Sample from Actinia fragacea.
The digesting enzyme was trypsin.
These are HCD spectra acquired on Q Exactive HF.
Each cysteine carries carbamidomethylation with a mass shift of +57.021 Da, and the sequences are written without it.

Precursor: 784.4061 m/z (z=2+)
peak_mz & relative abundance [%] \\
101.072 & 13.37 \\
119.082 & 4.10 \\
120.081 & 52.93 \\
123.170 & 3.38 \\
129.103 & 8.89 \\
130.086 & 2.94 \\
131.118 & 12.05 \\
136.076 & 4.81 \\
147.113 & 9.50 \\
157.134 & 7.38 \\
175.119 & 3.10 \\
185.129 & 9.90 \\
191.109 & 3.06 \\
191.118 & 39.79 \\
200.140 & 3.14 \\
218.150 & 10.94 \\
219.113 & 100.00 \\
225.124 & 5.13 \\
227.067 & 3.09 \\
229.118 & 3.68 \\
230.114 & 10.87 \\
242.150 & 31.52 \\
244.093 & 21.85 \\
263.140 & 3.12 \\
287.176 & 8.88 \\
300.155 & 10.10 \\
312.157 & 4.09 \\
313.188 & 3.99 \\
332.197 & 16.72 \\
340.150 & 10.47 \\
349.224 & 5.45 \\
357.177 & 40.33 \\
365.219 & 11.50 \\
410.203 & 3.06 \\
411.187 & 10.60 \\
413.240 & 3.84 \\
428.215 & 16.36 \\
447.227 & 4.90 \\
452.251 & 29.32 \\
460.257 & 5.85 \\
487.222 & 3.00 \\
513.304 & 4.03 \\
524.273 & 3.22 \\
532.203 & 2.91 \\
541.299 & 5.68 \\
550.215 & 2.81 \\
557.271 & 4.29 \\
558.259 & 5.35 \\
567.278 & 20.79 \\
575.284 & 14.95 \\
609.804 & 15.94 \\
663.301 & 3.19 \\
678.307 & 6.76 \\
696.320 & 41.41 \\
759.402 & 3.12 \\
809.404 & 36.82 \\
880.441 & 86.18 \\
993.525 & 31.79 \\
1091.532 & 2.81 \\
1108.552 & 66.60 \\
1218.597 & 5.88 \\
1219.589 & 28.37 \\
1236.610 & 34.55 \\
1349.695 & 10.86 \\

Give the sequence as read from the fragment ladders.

Neutral mass 1566.798 Da (precursor m/z 784.4061, 2+).

y series read C-terminus first; origin at water plus a proton (19.018):
y1 147.113: +128.095 = K
y2 218.150: +71.037 = A
y3 365.219: +147.069 = F
y4 452.251: +87.032 = S
y5 567.278: +115.027 = D
y6 696.320: +129.042 = E
y7 809.404: +113.084 = L/I
y8 880.441: +71.037 = A
y9 993.525: +113.084 = L/I
y10 1108.552: +115.027 = D
y11 1236.610: +128.058 = Q
y12 1349.695: +113.085 = L/I
How far from the last y ion to MH+? 218.11 = tentatively A + F, order unknown

b ions read from the N-terminal end; the starting point is a proton (1.007):
b2 219.113: +218.106 = tentatively A + F, order unknown
b3 332.197: +113.084 = L/I
b4 460.257: +128.060 = Q
b5 575.284: +115.027 = D
b7 759.402: +184.118 = tentatively A + L/I, order unknown

So far the sequence reads <218.106>LQDLALEDSFAK, with masses in place of the unread parts. Each L may be isoleucine.

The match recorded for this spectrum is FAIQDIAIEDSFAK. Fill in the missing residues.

The gap of 218.106 is FA, calculated 218.106.
Calculated mass 1566.793 Da; observed 1566.798 Da.

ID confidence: 99%
Annotated peaks: 101.072 imm(Q); 120.081 imm(F); 129.103 y1-18; 130.086 y1-17; 147.113 y1; 157.134 internal AI-28; 185.129 internal AI; 191.118 a2; 200.140 y2-18; 218.150 y2; 219.113 b2; 229.118 internal DI; 242.150 internal IQ; 244.093 internal QD; 300.155 internal DIA; 313.188 internal AIQ; 332.197 b3; 357.177 internal IQD; 365.219 y3; 413.240 internal DIAI; 428.215 internal AIQD; 452.251 y4; 460.257 b4; 557.271 b5-18; 558.259 b5-17; 567.278 y5; 575.284 b5; 609.804 y11-18^2+; 678.307 y6-18; 696.320 y6; 759.402 b7; 809.404 y7; 880.441 y8; 993.525 y9; 1091.532 y10-17; 1108.552 y10; 1218.597 y11-18; 1219.589 y11-17; 1236.610 y11; 1349.695 y12